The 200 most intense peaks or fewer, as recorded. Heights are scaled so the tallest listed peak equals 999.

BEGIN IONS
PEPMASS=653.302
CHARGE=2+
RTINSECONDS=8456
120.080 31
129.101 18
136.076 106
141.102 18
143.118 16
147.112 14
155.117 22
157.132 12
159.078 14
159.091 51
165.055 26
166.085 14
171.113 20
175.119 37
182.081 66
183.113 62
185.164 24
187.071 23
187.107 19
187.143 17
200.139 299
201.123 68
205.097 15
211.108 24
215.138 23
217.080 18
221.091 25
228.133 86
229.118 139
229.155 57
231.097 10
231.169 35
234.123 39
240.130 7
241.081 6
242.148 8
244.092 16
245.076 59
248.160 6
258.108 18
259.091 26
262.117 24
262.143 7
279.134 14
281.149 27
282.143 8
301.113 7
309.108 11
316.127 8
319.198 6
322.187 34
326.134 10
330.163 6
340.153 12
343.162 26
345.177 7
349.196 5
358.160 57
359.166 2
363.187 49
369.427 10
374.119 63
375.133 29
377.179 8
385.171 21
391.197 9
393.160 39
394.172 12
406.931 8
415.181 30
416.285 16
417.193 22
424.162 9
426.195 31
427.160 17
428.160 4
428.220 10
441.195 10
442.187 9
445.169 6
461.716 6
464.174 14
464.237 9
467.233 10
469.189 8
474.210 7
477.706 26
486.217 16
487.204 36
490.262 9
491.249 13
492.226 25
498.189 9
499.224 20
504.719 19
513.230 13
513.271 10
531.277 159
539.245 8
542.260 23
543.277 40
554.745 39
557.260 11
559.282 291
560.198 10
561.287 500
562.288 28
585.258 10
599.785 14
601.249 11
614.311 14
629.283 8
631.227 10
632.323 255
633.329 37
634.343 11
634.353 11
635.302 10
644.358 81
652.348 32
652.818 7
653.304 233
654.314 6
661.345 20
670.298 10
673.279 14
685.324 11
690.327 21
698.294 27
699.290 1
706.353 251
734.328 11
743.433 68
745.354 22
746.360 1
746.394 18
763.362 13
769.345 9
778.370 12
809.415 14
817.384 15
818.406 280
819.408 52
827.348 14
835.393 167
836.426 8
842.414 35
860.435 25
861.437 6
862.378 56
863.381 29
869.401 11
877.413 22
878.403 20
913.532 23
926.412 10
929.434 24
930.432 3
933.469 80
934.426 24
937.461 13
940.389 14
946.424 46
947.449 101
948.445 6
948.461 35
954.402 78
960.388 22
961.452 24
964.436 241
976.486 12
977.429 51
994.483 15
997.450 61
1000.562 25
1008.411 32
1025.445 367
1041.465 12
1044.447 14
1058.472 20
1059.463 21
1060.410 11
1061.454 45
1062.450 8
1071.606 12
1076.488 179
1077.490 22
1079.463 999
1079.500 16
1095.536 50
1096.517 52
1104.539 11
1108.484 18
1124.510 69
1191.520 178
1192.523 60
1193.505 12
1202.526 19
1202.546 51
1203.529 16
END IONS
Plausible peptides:
1. YGENPHQGAAVY, 0.65
Assigned peaks: 1025.445 [b10] | 136.076 [imm(Y)] | 954.402 [b9] | 1124.510 [b11] | 182.081 [y1] | 997.450 [a10] | 1096.517 [a11] | 842.414 [y8] | 1008.411 [b10-NH3] | 281.149 [y2] | 698.294 [b6] | 477.706 [b9^2+] | 221.091 [b2] | 745.354 [y7] | 464.174 [b4] | 926.412 [a9] | 442.187 [b8^2+] | 469.189 [b9-NH3^2+] | 746.360 [y7 isotope]

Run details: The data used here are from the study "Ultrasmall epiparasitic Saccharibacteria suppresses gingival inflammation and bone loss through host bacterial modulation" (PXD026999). In terms of species, the sample is from Schaalia odontolytica. Experimental condition: material: cell wall; medium: brain heart infusion (BHI) broth; time: 24 h growth; extract: mutanolysin-released cell wall proteins. Proteolysis: trypsin. Run on Orbitrap Fusion.